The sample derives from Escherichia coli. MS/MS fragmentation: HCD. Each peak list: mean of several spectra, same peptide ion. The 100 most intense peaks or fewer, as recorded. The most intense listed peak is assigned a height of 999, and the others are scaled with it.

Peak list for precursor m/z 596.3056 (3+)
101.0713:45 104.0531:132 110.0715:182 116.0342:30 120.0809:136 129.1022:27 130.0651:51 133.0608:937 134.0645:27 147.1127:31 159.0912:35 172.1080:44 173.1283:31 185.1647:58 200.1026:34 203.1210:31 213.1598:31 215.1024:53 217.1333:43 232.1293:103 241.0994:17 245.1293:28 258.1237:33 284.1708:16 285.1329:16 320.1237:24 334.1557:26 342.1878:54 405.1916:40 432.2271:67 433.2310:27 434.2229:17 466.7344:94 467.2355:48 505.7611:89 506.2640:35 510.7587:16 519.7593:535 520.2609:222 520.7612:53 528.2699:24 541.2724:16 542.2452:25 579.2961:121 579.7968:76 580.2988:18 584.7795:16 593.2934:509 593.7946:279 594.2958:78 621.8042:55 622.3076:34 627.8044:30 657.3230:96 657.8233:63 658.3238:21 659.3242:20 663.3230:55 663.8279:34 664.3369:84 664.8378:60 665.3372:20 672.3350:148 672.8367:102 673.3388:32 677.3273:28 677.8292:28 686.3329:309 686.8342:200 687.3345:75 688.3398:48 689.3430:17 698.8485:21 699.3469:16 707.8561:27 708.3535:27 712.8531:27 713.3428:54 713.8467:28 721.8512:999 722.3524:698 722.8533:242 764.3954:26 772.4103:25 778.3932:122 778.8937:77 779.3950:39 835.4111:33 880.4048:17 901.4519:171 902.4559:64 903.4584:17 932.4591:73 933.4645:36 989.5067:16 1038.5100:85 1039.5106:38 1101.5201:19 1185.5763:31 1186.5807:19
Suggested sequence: NARPGYLEHFWALVN
Match confidence: 99%
Mods: none
Molecular formula: C84H119N23O21
Intensity explained: 74%
Backbone bonds with an ion: 9 of 14
Source protein: Superoxide dismutase [Fe] (sodB, P0AGD3)
Protein's organism: Escherichia coli
Residues whose order the peaks leave open: N1-R3, P4-L7
Interpreted peaks:
imm H: 110.0715
y1-NH3: 116.0342
imm F: 120.0809
y1: 133.0608
y1 13C: 134.0645
imm W: 159.0912
int LV-CO: 185.1647
int LV: 213.1598
y2-NH3: 215.1024
y2: 232.1293
int WA: 258.1237
int HF: 285.1329
int FW: 334.1557
b3: 342.1878
int FWA: 405.1916
b9-H2O++: 510.7587
b9++: 519.7593
b9++ 13C: 520.2609
b9++ 13C2: 520.7612
int HFWA: 542.2452
b10-NH3++: 584.7795
b10++: 593.2934
b10++ 13C: 593.7946
b10++ 13C2: 594.2958
b11-H2O++: 677.3273
b11-H2O++ 13C: 677.8292
b11++: 686.3329
b11++ 13C: 686.8342
b11++ 13C2: 687.3345
b12-H2O++: 712.8531
b12-NH3++: 713.3428
b12-NH3++ 13C: 713.8467
b12++: 721.8512
b12++ 13C: 722.3524
b12++ 13C2: 722.8533
b7: 772.4103
b13++: 778.3932
b13++ 13C: 778.8937
b13++ 13C2: 779.3950
b8: 901.4519
b8 13C: 902.4559
b8 13C2: 903.4584
b9: 1038.5100
b9 13C: 1039.5106
b10: 1185.5763
b10 13C: 1186.5807